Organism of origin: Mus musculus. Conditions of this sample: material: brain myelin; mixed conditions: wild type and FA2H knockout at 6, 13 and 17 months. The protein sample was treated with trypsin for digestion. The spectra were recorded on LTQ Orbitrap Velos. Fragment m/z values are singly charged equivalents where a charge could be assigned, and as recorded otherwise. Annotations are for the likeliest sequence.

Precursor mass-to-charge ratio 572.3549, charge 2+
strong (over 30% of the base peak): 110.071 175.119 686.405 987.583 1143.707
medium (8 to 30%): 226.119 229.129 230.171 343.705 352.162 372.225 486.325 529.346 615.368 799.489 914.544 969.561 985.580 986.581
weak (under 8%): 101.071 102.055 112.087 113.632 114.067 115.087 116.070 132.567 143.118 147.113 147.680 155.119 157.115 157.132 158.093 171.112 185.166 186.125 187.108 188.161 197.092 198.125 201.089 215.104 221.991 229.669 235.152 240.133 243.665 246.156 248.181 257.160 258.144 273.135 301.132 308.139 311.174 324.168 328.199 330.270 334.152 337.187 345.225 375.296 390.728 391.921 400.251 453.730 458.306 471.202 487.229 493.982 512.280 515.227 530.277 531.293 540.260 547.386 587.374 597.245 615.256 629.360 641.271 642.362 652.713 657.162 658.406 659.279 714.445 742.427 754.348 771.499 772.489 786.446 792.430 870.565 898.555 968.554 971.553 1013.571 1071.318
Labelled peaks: 175.119 = y1, 246.156 = y2, 345.225 = y3, 458.306 = y4, 529.346 = y5, 786.446 = y7, 486.325 = b2, 615.368 = b3, 686.405 = b4, 343.705 = b4^2+, 799.489 = b5, 400.251 = b5^2+, 898.555 = b6, 158.093 = y1-NH3, 229.129 = y2-NH3, 328.199 = y3-NH3, 330.270 = a1, 587.374 = a3, 658.406 = a4, 771.499 = a5, 870.565 = a6, 1143.707 = precursor, 101.071 = imm(Q), 102.055 = imm(E), 112.087 = imm(R-NH3), 230.171 = cleaved tag
Likeliest peptide: K[+229.1629]QEALVAR
Conf.: 0.90
Chemical formula: C47[13C]4H91N14[15N]O14; Calculated mass: 1142.6974 Da; Precursor mass error: -1.9 ppm; Explained intensity: 45%; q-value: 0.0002; Protein: Spectrin alpha chain, non-erythrocytic 1 (Sptan1, P16546); Location: 758-765; Observed mass: 1142.695 Da; Residues the ladder does not order: none